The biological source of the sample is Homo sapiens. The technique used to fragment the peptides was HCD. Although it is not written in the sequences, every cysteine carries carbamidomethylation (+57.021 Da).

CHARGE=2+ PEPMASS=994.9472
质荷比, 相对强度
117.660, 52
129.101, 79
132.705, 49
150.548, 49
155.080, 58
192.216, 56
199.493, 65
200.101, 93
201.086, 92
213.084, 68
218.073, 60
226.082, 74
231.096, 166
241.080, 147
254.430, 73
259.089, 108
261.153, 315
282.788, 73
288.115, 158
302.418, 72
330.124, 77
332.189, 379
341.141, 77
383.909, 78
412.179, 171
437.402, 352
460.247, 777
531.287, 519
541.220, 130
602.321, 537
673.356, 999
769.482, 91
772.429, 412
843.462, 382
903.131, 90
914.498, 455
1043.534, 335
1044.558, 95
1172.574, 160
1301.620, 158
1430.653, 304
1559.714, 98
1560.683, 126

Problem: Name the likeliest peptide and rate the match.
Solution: TEGAAEEEEEAAVAAAGAAGGK
Confidence: very high

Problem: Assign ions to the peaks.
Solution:
261.153: y3
332.189: y4
460.247: y6
531.287: y7
602.321: y8
673.356: y9
772.429: y10
843.462: y11
914.498: y12
1043.534: y13
1172.574: y14
1301.620: y15
1430.653: y16
1559.714: y17
231.096: b2
288.115: b3
129.101: y1-H2O
213.084: b2-H2O
341.141: b4-H2O
412.179: b5-H2O
541.220: b6-H2O
200.101: internal-GAA
201.086: internal-AE
241.080: internal-EE-H2O
259.089: internal-EE
330.124: internal-AEE

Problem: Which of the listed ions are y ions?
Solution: y3, y4, y6, y7, y8, y9, y10, y11, y12, y13, y14, y15, y16 and y17.

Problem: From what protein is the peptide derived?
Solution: Testis-expressed protein 13A (TEX13A, Q9BXU3), residues 170 to 191.